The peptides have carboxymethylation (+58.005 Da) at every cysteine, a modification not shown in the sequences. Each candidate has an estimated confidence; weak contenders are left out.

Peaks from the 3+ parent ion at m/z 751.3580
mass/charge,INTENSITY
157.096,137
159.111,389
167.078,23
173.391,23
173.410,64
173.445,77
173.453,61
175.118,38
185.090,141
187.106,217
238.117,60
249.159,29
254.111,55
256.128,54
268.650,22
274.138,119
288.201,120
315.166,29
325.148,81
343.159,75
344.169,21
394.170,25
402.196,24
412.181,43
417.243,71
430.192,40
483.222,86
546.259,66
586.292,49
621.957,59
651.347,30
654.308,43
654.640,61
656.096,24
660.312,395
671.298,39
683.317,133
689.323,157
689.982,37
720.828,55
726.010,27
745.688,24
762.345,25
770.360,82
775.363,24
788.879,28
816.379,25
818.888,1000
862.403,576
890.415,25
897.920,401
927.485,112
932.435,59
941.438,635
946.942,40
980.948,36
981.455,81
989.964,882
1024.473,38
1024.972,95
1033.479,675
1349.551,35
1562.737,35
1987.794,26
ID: SVSPSASPVVCYQSNRDELR (confidence 99%)
Elemental formula: C93H150N28O35S
Theoretical neutral mass: 2251.0539 Da
Precursor error: -0.8 ppm
Bond coverage: 12 of 19
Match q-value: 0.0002
Protein match: Follistatin-related protein 1 (FSTL1, Q12841)
Location: 103-122
Peak assignments:
175.12 y1
288.20 y2
417.24 y3
671.30 y10²⁺
720.83 y11²⁺
770.36 y12²⁺
818.89 y13²⁺
862.40 y14²⁺
897.92 y15²⁺
941.44 y16²⁺
989.96 y17²⁺
660.31 y17³⁺
1033.48 y18²⁺
689.32 y18³⁺
187.11 b2
274.14 b3
932.44 y16-H2O²⁺
980.95 y17-H2O²⁺
981.46 y17-NH3²⁺
1024.47 y18-H2O²⁺
1024.97 y18-NH3²⁺
256.13 b3-H2O
159.11 a2
157.10 int(SP-CO)
185.09 int(SP)
343.16 int(SPSA)

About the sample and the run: The sample was taken from Homo sapiens. Recorded for this sample: strain: adipose-derived mesenchymal stromal cells; material: conditioned medium; treatment: none (resting); extract: proteins retained on 3 kDa filter. Proteins were cut into peptides with trypsin. The mass spectrometer was Orbitrap Fusion.